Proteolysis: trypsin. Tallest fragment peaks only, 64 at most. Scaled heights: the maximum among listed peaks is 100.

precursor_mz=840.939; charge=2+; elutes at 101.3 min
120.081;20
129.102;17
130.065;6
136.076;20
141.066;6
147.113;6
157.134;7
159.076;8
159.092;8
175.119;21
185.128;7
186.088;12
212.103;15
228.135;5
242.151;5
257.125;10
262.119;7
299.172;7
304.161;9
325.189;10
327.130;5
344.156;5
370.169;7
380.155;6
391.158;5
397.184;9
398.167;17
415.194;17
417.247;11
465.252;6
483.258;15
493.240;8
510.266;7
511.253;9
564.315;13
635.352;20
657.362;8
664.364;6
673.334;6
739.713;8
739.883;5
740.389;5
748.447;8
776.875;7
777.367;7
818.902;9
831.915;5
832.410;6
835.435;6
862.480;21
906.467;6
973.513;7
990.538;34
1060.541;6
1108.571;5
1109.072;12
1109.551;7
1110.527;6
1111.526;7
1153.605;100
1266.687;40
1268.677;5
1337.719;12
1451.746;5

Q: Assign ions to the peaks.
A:
- 175.119: y1 +R
- 304.161: y2 +E
- 417.247: y3 +I
- 564.315: y4 +F
- 635.352: y5 +A
- 862.480: y7 +NI
- 990.538: y8 +Q
- 1153.605: y9 +Y
- 1266.687: y10 +I
- 1337.719: y11 +A
- 159.076: b2 +GT
- 344.156: b4 +AN
- 415.194: b5 +A
- 973.513: y8-NH3
- 141.066: b2-H2O
- 212.103: b3-H2O
- 327.130: b4-NH3
- 397.184: b5-H2O
- 398.167: b5-NH3
- 510.266: b6-H2O
- 511.253: b6-NH3
- 673.334: b7-H2O
- 157.134: int(AI-CO)
- 185.128: int(AI)
- 186.088: int(AN)
- 228.135: int(NI)
- 257.125: int(ANA)
- 299.172: int(NAI)
- 120.081: Imm-F
- 136.076: Imm-Y

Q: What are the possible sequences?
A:
#1 GTANAIYQNIAFIER - 99%

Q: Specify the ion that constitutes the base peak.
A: The ion y9 gives the peak at m/z 1153.605; it corresponds to the last 9 residues (YQNIAFIER), charge 1+.

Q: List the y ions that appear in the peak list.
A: y1, y2, y3, y4, y5, y7, y8, y9, y10 and y11.

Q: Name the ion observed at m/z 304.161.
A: It is y2 at m/z 304.161: the last 2 residues (ER), charge 1+.

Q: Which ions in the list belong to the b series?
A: b2, b4 and b5.